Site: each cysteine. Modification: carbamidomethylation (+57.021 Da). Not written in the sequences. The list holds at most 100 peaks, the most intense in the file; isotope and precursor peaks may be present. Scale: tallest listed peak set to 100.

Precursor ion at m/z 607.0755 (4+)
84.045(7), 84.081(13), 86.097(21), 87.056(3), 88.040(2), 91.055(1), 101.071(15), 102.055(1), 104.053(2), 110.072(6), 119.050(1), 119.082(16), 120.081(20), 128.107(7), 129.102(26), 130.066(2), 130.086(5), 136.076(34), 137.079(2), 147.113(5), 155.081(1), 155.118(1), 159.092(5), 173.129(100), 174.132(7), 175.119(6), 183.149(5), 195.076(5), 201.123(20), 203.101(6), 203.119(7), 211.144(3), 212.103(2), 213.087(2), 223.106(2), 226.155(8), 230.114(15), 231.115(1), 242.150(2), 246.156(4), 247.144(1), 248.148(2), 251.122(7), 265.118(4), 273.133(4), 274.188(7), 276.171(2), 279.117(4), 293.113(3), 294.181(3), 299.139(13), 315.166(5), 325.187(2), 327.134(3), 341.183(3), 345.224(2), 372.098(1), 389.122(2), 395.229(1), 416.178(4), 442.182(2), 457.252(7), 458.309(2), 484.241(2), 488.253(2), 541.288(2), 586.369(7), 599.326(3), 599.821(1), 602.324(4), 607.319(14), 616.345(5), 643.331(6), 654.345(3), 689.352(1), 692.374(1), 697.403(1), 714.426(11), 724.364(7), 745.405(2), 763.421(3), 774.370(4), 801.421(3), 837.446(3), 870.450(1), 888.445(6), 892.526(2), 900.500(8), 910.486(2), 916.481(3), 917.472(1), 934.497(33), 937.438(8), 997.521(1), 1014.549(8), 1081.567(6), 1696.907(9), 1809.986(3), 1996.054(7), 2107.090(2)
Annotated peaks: 147.11 [y_1] | 294.18 [y_2] | 395.23 [y_3] | 724.36 [y_6] | 837.45 [y_7] | 934.50 [y_8] | 1081.57 [y_9] | 541.29 [y_9^2] | 1696.91 [y_14] | 1809.99 [y_15] | 1996.05 [y_17] | 201.12 [b_2] | 129.10 [y_1-H2O] | 130.09 [y_1-NH3] | 276.17 [y_2-H2O] | 916.48 [y_8-H2O] | 917.47 [y_8-NH3] | 2107.09 [y_18-NH3] | 484.24 [b_5-NH3] | 173.13 [a_2] | 325.19 [internal PLN] | 341.18 [internal PKD] | 416.18 [internal TQAD] | 488.25 [internal PKDF] | 616.35 [internal PKDFK] | 84.05 [immonium Q-NH3] | 84.08 [immonium K-NH3] | 86.10 [immonium L/I] | 87.06 [immonium N] | 88.04 [immonium D] | 101.07 [immonium Q] | 120.08 [immonium F] | 174.13 [a_2 M+1]
Candidate peptides:
1) TVTQADLPKDFKFPLNTNTFK (99%)
Modified residues: none
Chemical formula: C112H173N27O33
Error: +1.6 ppm
Cleavages seen: 11 of 20
Stretches of unproven order: T1-V2, T3-Q4, A5-D6, P8-K12, N16-N18

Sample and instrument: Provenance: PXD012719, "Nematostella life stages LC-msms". Species: Nematostella vectensis. Proteolysis: trypsin. What were the spectra measured on? Q Exactive. Processing: isotope clusters collapsed and converted to charge 1; other peaks left as measured.